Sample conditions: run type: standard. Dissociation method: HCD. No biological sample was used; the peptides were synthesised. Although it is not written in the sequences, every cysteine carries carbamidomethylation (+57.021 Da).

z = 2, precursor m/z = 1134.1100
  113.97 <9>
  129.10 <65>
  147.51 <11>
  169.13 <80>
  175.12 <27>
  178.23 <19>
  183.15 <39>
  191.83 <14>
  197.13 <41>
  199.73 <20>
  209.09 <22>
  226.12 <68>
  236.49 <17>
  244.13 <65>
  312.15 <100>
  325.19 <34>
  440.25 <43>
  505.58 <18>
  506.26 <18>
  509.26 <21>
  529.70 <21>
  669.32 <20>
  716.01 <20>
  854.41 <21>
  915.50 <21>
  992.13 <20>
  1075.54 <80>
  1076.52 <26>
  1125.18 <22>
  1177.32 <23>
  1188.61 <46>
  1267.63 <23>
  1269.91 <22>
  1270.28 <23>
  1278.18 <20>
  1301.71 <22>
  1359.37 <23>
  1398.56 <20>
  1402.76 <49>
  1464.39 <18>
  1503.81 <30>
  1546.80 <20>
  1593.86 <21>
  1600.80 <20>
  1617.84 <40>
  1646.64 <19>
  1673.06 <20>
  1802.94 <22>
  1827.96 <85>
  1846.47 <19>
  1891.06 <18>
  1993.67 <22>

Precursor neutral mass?
In daltons, 2266.205, from (m/z − 1.00728) × 2.

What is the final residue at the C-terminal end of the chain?
The residue is arginine (R).

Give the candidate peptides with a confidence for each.
PVDKPINTTLICNVTNALGAR (prob. 0.99)

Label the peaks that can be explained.
y1 (175.12), y9 (915.50), y10 (1075.54), y11 (1188.61), y12 (1301.71), y13 (1402.76), y14 (1503.81), y15 (1617.84), y17 (1827.96), b2 (197.13), b3 (312.15), b4 (440.25), y15-17 (1600.80), a2 (169.13), internal DK (244.13), internal PIN (325.19)

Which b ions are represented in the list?
b2, b3 and b4.